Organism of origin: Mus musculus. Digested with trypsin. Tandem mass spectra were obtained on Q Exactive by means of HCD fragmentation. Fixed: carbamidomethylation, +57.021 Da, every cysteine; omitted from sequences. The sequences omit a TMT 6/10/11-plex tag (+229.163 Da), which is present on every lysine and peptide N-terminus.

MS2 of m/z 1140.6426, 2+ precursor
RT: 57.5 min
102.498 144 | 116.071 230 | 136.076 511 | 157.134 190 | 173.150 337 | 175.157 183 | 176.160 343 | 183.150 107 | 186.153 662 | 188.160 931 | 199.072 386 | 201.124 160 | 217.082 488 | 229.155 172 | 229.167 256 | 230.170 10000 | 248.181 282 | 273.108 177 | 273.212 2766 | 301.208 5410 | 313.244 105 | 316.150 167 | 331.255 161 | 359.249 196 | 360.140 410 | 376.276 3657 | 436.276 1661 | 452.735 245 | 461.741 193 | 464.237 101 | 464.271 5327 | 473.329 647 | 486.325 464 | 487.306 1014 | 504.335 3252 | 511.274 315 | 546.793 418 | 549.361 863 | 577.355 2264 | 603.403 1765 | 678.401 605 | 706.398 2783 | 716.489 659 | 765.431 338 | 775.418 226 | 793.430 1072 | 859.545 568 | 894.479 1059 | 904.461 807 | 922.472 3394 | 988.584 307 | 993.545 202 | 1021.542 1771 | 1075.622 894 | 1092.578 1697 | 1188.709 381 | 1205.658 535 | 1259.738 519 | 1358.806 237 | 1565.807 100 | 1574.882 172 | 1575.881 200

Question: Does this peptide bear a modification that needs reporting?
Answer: Yes. Mods: methylation on E12.

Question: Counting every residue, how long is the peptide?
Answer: 16 residues long.

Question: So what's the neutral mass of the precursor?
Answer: First m/z − 1.00728, then × 2: 2279.271 Da.

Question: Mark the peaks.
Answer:
mz,ion
376.28,y1+
504.34,y2+
603.40,y3+
716.49,y4+
859.55,y5+
988.58,y6+
1075.62,y7+
1188.71,y8+
1259.74,y9+
1358.81,y10+
1574.88,y12+
301.21,b1+
464.27,b2+
577.36,b3+
706.40,b4+
793.43,b5+
922.47,b6+
1021.54,b7+
1092.58,b8+
1205.66,b9+
359.25,y1-NH3+
486.33,y2-H2O+
487.31,y2-NH3+
775.42,b5-H2O+
904.46,b6-H2O+
273.21,a1+
436.28,a2+
549.36,a3+
678.40,a4+
765.43,a5+
894.48,a6+
993.55,a7+
199.07,int(ES-H2O)
201.12,int(IS)
217.08,int(ES)
273.11,int(EE(me))
316.15,int(SEV)
360.14,int(SEE(me))
136.08,immonium Y
230.17,tag ion
1575.88,y12+ 13C

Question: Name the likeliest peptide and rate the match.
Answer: AYLESEVAISEE(me)LVQK
Probability correct: 0.85